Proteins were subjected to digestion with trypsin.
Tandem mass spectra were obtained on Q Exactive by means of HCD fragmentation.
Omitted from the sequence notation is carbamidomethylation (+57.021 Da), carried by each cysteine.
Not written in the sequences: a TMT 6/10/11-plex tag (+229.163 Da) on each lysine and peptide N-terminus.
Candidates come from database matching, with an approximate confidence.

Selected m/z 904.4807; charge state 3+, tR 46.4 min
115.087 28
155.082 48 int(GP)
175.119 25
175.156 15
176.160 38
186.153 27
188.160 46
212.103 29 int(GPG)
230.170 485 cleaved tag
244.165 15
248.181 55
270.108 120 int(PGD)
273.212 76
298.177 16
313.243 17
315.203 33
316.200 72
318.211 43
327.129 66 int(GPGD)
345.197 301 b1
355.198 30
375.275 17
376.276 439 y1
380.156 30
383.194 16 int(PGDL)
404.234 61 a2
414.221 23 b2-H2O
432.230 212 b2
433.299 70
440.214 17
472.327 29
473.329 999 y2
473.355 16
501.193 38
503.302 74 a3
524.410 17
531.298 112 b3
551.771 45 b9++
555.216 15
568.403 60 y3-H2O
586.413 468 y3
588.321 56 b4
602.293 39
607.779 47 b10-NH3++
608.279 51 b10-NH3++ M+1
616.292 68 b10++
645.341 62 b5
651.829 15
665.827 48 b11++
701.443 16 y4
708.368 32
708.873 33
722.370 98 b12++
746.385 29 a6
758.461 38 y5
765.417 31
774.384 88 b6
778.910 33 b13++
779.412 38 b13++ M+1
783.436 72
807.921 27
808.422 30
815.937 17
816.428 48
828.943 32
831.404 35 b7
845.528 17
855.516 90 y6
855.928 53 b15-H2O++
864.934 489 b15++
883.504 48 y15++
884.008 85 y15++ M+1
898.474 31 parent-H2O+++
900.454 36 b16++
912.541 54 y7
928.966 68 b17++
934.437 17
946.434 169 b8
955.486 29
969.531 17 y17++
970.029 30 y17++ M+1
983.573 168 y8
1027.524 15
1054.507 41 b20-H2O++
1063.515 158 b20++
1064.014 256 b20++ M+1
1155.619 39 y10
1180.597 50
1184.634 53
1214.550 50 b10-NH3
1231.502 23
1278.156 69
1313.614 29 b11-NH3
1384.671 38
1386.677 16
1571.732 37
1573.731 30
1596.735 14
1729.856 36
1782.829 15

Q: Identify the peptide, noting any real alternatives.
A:
1) DSVGGEGDREVLLGDAGPGDLPK - 99%

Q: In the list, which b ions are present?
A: b1, b2, b3, b4, b5, b6, b7, b8, b9, b10, b11, b12, b13, b15, b16, b17 and b20.

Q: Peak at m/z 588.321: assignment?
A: Ion: b4. m/z: 588.321. Corresponds to the first 4 residues (DSVG), charge 1+.